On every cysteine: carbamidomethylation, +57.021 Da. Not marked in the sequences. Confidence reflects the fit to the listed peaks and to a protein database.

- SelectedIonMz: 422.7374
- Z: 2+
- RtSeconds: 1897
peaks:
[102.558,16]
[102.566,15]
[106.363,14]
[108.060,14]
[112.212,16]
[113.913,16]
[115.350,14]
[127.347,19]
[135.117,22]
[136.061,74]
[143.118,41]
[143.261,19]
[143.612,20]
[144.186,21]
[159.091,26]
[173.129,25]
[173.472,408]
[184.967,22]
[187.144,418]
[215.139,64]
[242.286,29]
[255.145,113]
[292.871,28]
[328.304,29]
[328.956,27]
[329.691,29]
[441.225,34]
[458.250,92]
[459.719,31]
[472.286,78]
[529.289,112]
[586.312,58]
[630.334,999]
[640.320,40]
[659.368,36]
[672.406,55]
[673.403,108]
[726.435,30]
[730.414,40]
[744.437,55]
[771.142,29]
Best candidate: TITAWPR, probability 80%; other, probability 20%
Measured neutral mass: 843.460 Da
Ions assigned:
  458.25 y3
  529.29 y4
  630.33 y5
  215.14 b2
  255.15 y2-NH3
  441.23 y3-NH3
  187.14 a2
  159.09 immonium W

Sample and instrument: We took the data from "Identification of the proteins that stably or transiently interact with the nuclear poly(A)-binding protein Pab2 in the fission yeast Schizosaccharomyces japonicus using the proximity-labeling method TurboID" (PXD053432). Sample organism: Schizosaccharomyces japonicus. Sample details: material: vegetative cells; genotype: parental strain (untagged); treatment: no bait (parental control); extract: streptavidin enrichment of biotinylated proteins. The proteins had been digested by trypsin. The instrument in this experiment was Orbitrap Fusion; ions were fragmented by HCD.